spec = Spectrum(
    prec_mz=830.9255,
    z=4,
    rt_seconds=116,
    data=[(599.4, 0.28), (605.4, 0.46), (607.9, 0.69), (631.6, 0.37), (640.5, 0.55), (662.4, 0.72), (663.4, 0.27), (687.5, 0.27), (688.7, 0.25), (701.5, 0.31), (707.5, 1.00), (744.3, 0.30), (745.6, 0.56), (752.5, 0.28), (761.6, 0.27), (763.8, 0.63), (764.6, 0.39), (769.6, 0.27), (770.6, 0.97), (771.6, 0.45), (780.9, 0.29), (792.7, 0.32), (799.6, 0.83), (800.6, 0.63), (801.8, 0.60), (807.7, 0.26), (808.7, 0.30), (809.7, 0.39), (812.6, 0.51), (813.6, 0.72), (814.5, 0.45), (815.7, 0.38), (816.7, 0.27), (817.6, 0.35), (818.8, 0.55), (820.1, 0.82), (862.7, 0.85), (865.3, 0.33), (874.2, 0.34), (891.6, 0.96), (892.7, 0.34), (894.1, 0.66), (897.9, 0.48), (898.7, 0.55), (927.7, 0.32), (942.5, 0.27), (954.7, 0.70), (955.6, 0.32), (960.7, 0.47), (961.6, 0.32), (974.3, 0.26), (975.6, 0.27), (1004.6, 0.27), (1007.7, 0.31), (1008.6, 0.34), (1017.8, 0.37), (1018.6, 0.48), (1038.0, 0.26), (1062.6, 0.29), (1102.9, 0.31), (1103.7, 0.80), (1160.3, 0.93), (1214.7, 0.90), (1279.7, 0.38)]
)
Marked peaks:
| m/z | ion |
|---|---|
| 891.6 | y19++ |
| 862.7 | b16++ |
| 799.6 | y17++ |
| 662.4 | y6 |
| 954.7 | b18++ |
| 1018.6 | y10 |
| 605.4 | y5 |
| 663.4 | y6 13C |
| 942.5 | b8 |
Best match: QVDDLEELDIGIQAIAAIPVGAAGEGIGESDVR [55%]; alternatively QVDDLEELDLGIQAIAAIPVGAAGEGIGESDVR [30%]
Neutral mass: 3319.673 Da

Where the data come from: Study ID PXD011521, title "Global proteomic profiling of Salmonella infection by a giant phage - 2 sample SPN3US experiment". Protease: trypsin. MS used: LTQ Orbitrap Velos. Fragment tolerance: 0.5 m/z.